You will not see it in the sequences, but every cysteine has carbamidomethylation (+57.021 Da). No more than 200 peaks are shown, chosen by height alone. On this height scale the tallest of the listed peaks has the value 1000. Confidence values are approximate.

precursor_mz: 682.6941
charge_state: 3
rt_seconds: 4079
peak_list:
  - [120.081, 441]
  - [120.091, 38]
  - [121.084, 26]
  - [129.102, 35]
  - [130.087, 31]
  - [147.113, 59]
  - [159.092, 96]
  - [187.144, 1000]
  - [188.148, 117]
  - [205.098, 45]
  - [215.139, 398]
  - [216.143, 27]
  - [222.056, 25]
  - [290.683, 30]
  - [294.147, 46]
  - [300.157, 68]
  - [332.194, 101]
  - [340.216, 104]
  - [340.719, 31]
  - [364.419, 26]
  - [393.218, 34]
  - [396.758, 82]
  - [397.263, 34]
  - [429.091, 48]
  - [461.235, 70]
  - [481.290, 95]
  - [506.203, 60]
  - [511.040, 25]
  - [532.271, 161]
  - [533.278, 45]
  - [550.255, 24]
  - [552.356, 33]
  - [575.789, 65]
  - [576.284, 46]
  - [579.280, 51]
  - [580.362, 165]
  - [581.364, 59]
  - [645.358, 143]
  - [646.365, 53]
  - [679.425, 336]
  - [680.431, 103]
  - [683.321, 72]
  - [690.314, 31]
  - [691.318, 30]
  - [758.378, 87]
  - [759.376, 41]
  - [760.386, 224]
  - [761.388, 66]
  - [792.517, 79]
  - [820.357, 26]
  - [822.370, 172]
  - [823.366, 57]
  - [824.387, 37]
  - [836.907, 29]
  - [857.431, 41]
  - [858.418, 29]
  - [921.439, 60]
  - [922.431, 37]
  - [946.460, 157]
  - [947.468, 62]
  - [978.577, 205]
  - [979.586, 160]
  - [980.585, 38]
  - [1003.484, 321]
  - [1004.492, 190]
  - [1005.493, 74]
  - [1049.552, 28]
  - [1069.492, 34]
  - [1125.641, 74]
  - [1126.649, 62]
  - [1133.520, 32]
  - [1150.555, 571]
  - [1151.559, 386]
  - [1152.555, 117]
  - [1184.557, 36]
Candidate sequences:
- RLPNVVLADFVDQGEVM(ox)K (99%)
PTMs: oxidation on M17
Calculated mass: 2045.0616 Da
Cleavages seen: 11 of 17
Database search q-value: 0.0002
Protein match: DNA, SC003 (AO090003000823, Q2UKG0)
Residues: 284-301
Observed mass: 2045.060 Da
Residues the ladder does not order: R1-N4, A8-D9, D12-Q13, G14-E15
Identified fragments:
120.081  Imm-F
121.084  Imm-F isotope
129.102  y1-18
130.087  y1-17
147.113  y1
290.683  b5^2
294.147  y2
300.157  int. LAD
340.216  b6^2
340.719  b6^2 isotope
393.218  y3
396.758  b7^2
397.263  b7^2 isotope
481.290  b4
579.280  y5
580.362  b5
581.364  b5 isotope
679.425  b6
680.431  b6 isotope
690.314  y6-17
792.517  b7
822.370  y7
823.366  y7 isotope
921.439  y8
978.577  b9
979.586  b9 isotope
980.585  b9 2nd isotope
1125.641  b10
1126.649  b10 isotope
Likely also present: TIFGWDIAEGQK, charge 2, m/z 682.85; its peaks: b2 215.139, y3 332.194, y4 461.235, y5 532.271, y6 645.358, y7 760.386, y8 946.460, y9 1003.484, y10 1150.555

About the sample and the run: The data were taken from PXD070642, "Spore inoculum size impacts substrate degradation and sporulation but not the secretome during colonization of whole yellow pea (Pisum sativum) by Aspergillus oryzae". Organisms in this study: Lathyrus oleraceus and Aspergillus oryzae RIB40. Sample details: material: aqueous extract of colonized pea; time: 7 days; medium: whole yellow pea (solid-state fermentation). Digestion enzyme: trypsin. Instrument for these spectra: Orbitrap Exploris 480.